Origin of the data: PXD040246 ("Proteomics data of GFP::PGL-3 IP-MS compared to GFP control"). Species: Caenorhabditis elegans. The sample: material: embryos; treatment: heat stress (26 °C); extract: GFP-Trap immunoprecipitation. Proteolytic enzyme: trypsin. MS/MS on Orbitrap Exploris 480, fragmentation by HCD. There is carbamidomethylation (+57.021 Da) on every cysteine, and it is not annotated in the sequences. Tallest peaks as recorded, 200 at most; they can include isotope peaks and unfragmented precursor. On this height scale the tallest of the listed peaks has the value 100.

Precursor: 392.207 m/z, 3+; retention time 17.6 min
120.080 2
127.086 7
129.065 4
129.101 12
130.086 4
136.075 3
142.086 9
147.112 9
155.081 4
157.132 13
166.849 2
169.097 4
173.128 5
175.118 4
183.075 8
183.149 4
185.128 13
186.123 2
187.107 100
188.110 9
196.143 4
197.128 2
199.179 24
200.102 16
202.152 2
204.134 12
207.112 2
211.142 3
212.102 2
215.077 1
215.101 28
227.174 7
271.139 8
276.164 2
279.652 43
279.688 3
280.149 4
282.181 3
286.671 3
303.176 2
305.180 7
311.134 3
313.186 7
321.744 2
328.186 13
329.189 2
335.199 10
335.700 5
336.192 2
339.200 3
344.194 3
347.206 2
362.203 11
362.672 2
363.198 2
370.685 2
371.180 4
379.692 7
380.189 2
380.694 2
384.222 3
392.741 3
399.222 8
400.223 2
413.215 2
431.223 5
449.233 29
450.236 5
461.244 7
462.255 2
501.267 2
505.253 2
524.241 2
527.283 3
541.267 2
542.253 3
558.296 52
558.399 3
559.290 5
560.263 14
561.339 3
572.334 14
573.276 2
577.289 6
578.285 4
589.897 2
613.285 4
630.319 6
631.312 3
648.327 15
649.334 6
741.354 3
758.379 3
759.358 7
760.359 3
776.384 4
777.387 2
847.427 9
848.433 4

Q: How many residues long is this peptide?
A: It contains 12 residues.

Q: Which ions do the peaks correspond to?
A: 147.112 y1 +K, 204.134 y2 +G, 305.180 y3 +T, 362.203 y4 +G, 449.233 y5 +S, 577.289 y6 +Q, 648.327 y7 +A, 776.384 y8 +Q, 847.427 y9 +A, 215.101 b2 +DV, 328.186 b3 +I, 399.222 b4 +A, 527.283 b5 +Q, 129.101 y1-H2O, 130.086 y1-NH3, 186.123 y2-H2O, 344.194 y4-H2O, 431.223 y5-H2O, 560.263 y6-NH3, 630.319 y7-H2O, 758.379 y8-H2O, 759.358 y8-NH3, 379.692 y8-H2O^2+, 187.107 a2, 157.132 int(IA-CO), 185.128 int(IA), 200.102 int(AQ), 271.139 int(AQA), 313.186 int(IAQ), 384.222 int(IAQA), 188.110 a2 isotope, 329.189 b3 isotope, 400.223 b4 isotope, 450.236 y5 isotope, 649.334 y7 isotope, 760.359 y8-NH3 isotope, 777.387 y8 isotope, 848.433 y9 isotope

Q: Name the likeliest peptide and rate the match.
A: DVIAQAQSGTGK (prob. 0.99)

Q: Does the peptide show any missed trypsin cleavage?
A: Missed cleavages: none.